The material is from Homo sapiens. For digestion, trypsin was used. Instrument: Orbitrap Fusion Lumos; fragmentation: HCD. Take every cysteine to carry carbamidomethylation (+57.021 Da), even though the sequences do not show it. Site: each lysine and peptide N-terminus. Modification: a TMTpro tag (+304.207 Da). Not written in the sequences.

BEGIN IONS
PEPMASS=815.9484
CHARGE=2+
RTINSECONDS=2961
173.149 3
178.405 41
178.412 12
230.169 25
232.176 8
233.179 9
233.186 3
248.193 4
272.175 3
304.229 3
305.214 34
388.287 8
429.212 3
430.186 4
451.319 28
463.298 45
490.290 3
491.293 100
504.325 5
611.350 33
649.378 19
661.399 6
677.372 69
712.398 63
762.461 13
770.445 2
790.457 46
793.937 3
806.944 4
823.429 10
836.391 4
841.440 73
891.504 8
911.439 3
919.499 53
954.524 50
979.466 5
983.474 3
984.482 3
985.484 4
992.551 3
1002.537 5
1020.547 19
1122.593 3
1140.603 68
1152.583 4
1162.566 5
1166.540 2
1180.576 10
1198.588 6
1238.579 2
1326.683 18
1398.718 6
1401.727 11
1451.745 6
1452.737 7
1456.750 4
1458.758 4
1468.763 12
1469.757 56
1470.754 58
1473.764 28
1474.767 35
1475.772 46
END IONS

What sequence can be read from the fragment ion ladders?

With m/z 815.9484 and charge 2+, the precursor has a neutral mass of 1629.882 Da.

Starting from water plus a proton (19.018), the y series reads from the C-terminus:
y1 451.319: +432.301 = K(+304.21)
y2 611.350: +160.031 = C(+57.02)
y3 712.398: +101.048 = T
y4 841.440: +129.042 = E
y5 954.524: +113.084 = L/I
y6 1140.603: +186.079 = W
Last y ion to MH+: 490.29 = W with the terminal +304.21

Reading the b ions from the N-terminus, with a proton (1.007) as the start:
b1 491.293: +490.286 = W with the terminal +304.21
b2 677.372: +186.079 = W
b3 790.457: +113.085 = L/I
b4 919.499: +129.042 = E
b5 1020.547: +101.048 = T
b6 1180.576: +160.029 = C(+57.02)
End of the b ladder to MH+ - H2O: 432.30 = K(+304.21)

The peptide in the match is WWIETCK, at 1629.883 Da by calculation. The ladders do not distinguish L from I.

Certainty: confident
Peaks accounted for: y1 451.319, y2 611.350, y3 712.398, y4 841.440, y5 954.524, y6 1140.603, b1 491.293, b2 677.372, b3 790.457, b4 919.499, b5 1020.547, b6 1180.576, y4-H2O 823.429, y6-H2O 1122.593, b5-H2O 1002.537, b6-H2O 1162.566, a1 463.298, a2 649.378, a3 762.461, a4 891.504, a5 992.551, a6 1152.583, precursor-H2O^2+ 806.944, WIE internal 429.212, tag ion 305.214